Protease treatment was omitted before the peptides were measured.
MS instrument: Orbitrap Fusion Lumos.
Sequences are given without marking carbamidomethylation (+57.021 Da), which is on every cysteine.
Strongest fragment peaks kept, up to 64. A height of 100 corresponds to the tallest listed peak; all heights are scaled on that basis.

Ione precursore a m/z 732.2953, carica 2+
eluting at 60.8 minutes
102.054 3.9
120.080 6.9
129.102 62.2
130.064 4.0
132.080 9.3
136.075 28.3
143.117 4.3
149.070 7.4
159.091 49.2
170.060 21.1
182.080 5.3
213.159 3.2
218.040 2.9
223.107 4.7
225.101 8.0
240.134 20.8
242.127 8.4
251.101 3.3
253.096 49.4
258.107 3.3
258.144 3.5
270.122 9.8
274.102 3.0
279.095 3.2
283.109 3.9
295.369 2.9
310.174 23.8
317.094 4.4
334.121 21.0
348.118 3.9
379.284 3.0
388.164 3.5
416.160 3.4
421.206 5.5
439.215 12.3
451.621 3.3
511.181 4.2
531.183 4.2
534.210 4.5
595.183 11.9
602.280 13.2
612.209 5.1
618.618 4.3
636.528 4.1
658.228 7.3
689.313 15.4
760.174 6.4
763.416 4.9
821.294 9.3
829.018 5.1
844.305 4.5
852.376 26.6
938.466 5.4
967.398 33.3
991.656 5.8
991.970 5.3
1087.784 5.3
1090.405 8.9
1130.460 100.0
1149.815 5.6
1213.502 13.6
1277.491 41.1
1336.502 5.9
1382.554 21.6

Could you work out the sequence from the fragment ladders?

Precursor m/z 732.2953, charge 2+, neutral mass 1462.576 Da.

y ladder as read from the C-terminus, with water plus a proton (19.018) as the base:
y1 182.080: +163.062 = Y
y2 310.174: +128.094 = K
y3 439.215: +129.041 = E
y4 602.280: +163.065 = Y
y5 689.313: +87.033 = S
y6 852.376: +163.063 = Y
y7 967.398: +115.022 = D
y8 1130.460: +163.062 = Y
y9 1277.491: +147.031 = M(+15.99)
The whole peptide (MH+) lies 186.09 above the last y ion, matching W

b series, N-terminal end first, starting from the mass of a proton (1.007):
b2 334.121: +333.114 = possibly M(+15.99) + W (order not shown)
b4 612.209: +278.088 = possibly D + Y, or M + M(+15.99) (order not shown)

It matches WM(ox)YDYSYEKY, which is 1462.575 Da by calculation.

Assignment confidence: very high
What each peak is: y1 = 182.080 | y2 = 310.174 | y3 = 439.215 | y4 = 602.280 | y5 = 689.313 | y6 = 852.376 | y7 = 967.398 | y8 = 1130.460 | y9 = 1277.491 | b2 = 334.121 | b4 = 612.209 | y3-H2O = 421.206 | y9-CH4SO = 1213.502 | b2-CH4SO = 270.122 | b6-H2O = 844.305 | b8-CH4SO = 1090.405 | internal-YS-CO = 223.107 | internal-EK-H2O = 240.134 | internal-YS = 251.101 | internal-EK = 258.144 | internal-YD = 279.095 | immonium E = 102.054 | immonium Y = 136.075 | immonium W = 159.091